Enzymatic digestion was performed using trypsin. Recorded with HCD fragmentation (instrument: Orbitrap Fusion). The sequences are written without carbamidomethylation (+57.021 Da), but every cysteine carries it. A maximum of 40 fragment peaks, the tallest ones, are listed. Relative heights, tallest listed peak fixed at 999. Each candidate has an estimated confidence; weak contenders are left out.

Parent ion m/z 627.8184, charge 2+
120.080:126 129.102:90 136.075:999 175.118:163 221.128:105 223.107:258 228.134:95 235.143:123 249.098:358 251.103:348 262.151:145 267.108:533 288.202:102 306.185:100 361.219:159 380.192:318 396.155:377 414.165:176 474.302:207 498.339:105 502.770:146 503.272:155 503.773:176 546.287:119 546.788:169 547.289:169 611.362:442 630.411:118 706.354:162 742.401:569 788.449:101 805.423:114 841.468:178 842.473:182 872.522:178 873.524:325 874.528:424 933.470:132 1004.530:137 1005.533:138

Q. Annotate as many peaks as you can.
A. immonium Y = 136.08; y6 = 742.40; y5 = 611.36; b3-H2O = 396.16; b2 = 251.10; a2 = 223.11; y4 = 474.30; y7 isotope = 842.47; y7 = 841.47; b3 = 414.17; y8 2+ 2nd isotope = 503.77; y1 = 175.12; y3 = 361.22; y8 2+ isotope = 503.27; y8 2+ = 502.77; y2 = 262.15; y8 isotope = 1005.53; y8 = 1004.53; y9 2+ = 546.29; y5 2+ = 306.19

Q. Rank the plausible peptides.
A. {"YSYVMHLVSR": "99%"}

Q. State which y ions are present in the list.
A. y1, y2, y3, y4, y5, y6, y7, y8 and y9.